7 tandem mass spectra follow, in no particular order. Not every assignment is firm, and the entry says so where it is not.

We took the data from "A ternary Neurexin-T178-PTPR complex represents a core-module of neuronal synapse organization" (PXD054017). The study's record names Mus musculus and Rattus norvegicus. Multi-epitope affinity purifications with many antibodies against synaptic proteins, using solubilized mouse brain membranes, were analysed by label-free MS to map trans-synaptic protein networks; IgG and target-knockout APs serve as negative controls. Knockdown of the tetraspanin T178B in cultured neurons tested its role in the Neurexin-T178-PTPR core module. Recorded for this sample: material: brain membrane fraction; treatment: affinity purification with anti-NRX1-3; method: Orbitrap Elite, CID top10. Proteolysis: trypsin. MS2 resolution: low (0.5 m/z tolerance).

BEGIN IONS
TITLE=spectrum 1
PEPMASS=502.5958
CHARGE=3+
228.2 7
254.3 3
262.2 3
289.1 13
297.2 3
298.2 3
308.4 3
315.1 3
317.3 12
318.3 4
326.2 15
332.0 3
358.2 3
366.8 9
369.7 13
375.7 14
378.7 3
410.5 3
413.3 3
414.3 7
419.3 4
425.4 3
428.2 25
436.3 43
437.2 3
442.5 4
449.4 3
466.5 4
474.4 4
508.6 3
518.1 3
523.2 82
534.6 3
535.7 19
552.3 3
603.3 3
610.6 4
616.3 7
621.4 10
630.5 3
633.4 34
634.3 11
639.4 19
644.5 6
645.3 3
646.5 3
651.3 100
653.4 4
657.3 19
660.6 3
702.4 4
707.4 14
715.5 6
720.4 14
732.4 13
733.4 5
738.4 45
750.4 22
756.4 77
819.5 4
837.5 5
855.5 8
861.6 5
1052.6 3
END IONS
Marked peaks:
289.1 → y2 +NR
436.3 → y3 +F
523.2 → y4 +S
651.3 → y5 +Q
326.2 → y5^2
750.4 → y6 +V
375.7 → y6^2
425.4 → y7^2 +V
653.4 → y12^2
657.3 → b7
756.4 → b8 +V
378.7 → b8^2
855.5 → b9 +V
428.2 → b9^2
535.7 → b11^2 +QS
732.4 → y6-18
639.4 → b7-18
738.4 → b8-18
369.7 → b8-18^2
437.2 → y3 13C
Best hit: VTQGT[Dehydrated]TSVVQSFNR (0.15); alternatively VTQGTT[Dehydrated]SVVQSFNR (0.15); alternatively something unlisted (0.70)
The site of the modification is ambiguous.
Measured neutral mass: 1504.766 Da

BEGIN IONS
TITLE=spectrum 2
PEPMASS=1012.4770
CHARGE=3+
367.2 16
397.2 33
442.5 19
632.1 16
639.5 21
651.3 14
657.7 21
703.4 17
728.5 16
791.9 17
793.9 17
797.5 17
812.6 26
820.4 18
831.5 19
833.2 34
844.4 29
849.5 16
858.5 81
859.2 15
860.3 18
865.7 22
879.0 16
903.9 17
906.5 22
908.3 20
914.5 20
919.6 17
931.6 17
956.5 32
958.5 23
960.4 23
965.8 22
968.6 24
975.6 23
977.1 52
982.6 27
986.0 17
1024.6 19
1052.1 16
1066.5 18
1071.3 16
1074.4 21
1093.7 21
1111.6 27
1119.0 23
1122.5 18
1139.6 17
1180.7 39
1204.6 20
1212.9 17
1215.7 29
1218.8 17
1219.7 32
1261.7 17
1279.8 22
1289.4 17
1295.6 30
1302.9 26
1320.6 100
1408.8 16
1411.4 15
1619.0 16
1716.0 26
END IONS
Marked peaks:
397.2 → y3 +YSK
820.4 → y6 +YFL
1093.7 → y9 +DGT
1180.7 → y10 +S
1295.6 → y11 +D
1408.8 → y12 +L
1619.0 → y14 +PI
1716.0 → y15 +P
858.5 → y15^2
1111.6 → y19^2
865.7 → y22^3 +EQD
1219.7 → b10
1320.6 → b11 +T
919.6 → b16-18^2
960.4 → b8-17 or y8-18
Best hit: [Formyl]-NGELEQDYKNTPPILDSDGTYFLYSK (0.75); alternatively something unlisted (0.25)
Measured neutral mass: 3034.409 Da

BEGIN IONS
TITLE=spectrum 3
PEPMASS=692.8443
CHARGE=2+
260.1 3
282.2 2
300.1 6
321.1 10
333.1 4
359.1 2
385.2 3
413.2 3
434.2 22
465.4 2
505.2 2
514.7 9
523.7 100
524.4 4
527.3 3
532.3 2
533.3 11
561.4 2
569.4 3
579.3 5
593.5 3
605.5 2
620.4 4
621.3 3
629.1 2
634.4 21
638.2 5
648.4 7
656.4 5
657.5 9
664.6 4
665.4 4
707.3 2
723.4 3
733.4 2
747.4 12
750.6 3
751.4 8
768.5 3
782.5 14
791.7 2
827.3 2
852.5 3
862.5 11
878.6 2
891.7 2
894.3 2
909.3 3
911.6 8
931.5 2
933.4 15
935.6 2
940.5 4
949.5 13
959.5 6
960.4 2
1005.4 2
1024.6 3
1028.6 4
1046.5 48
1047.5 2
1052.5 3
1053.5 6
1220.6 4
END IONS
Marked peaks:
333.1 → y2 +WK
434.2 → y3 +T
533.3 → y4 +V
634.4 → y5 +T
747.4 → y6 +I
862.5 → y7 +D
949.5 → y8 +S
1046.5 → y9 +P
523.7 → y9^2
638.2 → b5
751.4 → b6 +I
852.5 → b7 +T
1052.5 → b9 +VT
931.5 → y8-18
1028.6 → y9-18
514.7 → y9-18^2
321.1 → b2-18
505.2 → b4-18
733.4 → b6-18
933.4 → b8-18
1220.6 → b10-18
723.4 → a6
1047.5 → y9 13C
Best hit: [Formyl]-FYPSDITVTWK (0.85); alternatively something unlisted (0.15)
Modified residues: formylation on the N-terminus | Matched intensity: 67% | Measured neutral mass: 1383.674 Da

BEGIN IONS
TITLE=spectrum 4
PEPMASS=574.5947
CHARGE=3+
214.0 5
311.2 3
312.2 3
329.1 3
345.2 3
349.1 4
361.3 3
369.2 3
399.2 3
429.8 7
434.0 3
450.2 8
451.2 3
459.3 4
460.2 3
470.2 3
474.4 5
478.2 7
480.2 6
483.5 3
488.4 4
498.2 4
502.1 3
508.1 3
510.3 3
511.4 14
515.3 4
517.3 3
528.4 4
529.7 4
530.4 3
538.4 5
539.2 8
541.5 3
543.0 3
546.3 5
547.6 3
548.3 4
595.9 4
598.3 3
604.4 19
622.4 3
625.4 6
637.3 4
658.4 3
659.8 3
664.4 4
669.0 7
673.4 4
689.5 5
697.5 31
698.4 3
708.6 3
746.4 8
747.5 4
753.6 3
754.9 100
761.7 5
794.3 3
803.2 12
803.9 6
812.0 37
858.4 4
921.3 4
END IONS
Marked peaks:
450.2 → y3 +FQR
664.4 → y5 +VD
858.4 → y6 +H[Carbamidomethyl]
511.4 → y7^2 +Y
604.4 → y8^2 +W
697.5 → y10^2 +GE
754.9 → y11^2 +D
812.0 → y12^2 +N
214.0 → b2 +VN
329.1 → b3 +D
515.3 → b5 +GE
803.2 → y12-18^2 or y12-17^2
451.2 → y3 13C
Best hit: VNDGEWYH[Carbamidomethyl]VDFQR (0.75); alternatively something unlisted (0.25)
Measured neutral mass: 1720.762 Da

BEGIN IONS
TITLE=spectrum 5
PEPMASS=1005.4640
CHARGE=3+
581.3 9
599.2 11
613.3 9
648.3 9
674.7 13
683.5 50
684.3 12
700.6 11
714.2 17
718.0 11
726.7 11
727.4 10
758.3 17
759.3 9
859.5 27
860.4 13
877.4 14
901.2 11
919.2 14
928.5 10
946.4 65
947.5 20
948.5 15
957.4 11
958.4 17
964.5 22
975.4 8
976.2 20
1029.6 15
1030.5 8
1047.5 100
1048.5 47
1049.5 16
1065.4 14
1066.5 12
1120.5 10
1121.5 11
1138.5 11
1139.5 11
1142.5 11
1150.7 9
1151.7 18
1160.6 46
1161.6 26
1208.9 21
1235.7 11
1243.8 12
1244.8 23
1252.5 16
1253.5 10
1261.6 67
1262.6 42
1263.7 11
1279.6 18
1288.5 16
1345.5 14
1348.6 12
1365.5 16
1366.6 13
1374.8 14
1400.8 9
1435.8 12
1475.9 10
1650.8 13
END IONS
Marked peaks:
648.3 → y5
877.4 → y7 +TQ
964.5 → y8 +S
1047.5 → y9 +T[Dehydrated]
1160.6 → y10 +L
1261.6 → y11 +T
1374.8 → y12 +L
1475.9 → y13 +T
1208.9 → y21^2
599.2 → b6
714.2 → b7 +D
975.4 → b9 +C[Carbamidomethyl]T
1138.5 → b10 +Y
1252.5 → b11 +N
1365.5 → b12 +L
683.5 → b12^2
726.7 → b13^2 +S
758.3 → y6-18
946.4 → y8-18
581.3 → b6-18
957.4 → b9-18
958.4 → b9-17
1121.5 → b10-17
1348.6 → b12-17
718.0 → b13-18^2
1120.5 → b21^2 or b10-18
1048.5 → y9 13C
1161.6 → y10 13C
1253.5 → b11 13C
1262.6 → y11 13C
1366.6 → b12 13C
Best hit: TPQNSADC[Carbamidomethyl]TYNLSSTLTLT[Dehydrated]STQYNSHK (0.25); alternatively TPQNSADC[Carbamidomethyl]TYNLSSTLTLTST[Dehydrated]QYNSHK (0.20); alternatively TPQNSADC[Carbamidomethyl]TYNLSSTLTLTSTQYNS[Dehydrated]HK (0.15); alternatively TPQNSADC[Carbamidomethyl]TYNLSSTLTLTS[Dehydrated]TQYNSHK (0.15); alternatively something unlisted (0.25)
The site of the modification is ambiguous.
Measured neutral mass: 3013.370 Da

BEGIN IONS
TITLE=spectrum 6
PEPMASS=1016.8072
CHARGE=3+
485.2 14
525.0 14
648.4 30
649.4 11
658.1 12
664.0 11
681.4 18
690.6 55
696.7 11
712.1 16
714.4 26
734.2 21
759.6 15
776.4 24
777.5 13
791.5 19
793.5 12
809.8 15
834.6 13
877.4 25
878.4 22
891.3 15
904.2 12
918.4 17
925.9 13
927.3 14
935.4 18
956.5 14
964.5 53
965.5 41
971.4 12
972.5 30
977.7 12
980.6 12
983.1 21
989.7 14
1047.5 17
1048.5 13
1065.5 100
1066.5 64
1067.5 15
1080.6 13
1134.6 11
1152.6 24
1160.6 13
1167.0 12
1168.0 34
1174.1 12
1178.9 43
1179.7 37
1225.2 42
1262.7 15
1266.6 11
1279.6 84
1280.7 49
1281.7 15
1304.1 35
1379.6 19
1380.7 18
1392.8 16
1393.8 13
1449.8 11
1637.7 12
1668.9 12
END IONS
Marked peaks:
1266.6 → y11
918.4 → b7
734.2 → b13^2
834.6 → b15^2 +LS
648.4 → y6-18
1279.6 → a12
649.4 → y6-18 13C
Best hit: ELDRYLQSGGGMC[Carbamidomethyl]LSN[Deamidated]MPDTRTLYGGR (0.25); alternatively ELDRYLQSGGGMC[Carbamidomethyl]LSNMPDTRTLYGGR at M+1 (0.20); alternatively something unlisted (0.55)
The 1 Da shift has two readings: isotope or deamidation.
Measured neutral mass: 3047.400 Da

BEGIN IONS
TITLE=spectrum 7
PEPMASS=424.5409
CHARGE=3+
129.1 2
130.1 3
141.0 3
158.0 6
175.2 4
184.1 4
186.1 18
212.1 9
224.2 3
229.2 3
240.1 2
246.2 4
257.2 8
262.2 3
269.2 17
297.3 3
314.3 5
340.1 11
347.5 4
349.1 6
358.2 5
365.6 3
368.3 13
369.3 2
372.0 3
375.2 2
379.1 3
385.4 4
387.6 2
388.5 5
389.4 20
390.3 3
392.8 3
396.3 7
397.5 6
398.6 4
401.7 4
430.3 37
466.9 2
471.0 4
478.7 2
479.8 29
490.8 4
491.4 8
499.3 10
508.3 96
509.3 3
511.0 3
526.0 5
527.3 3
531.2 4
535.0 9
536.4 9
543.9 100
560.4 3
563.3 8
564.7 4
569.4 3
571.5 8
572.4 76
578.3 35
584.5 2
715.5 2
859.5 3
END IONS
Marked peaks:
175.2 → y1 +R
491.4 → y4 +STQ
578.3 → y5 +S
715.5 → y6 +H
358.2 → y6^2
401.7 → y7^2 +S
859.5 → y8 +G
430.3 → y8^2
479.8 → y9^2 +V
508.3 → y10^2 +G
543.9 → y11^2 +A
572.4 → y12^2 +G
129.1 → b1 +[Carbamidomethyl]-A
186.1 → b2 +G
257.2 → b3 +A
314.3 → b4 +G
560.4 → y5-18
499.3 → y10-18^2
535.0 → y11-18^2
563.3 → y12-18^2
229.2 → a3
Best hit: [Carbamidomethyl]-AGAGVGSHSSTQR (0.80); alternatively something unlisted (0.20)
Measured neutral mass: 1270.601 Da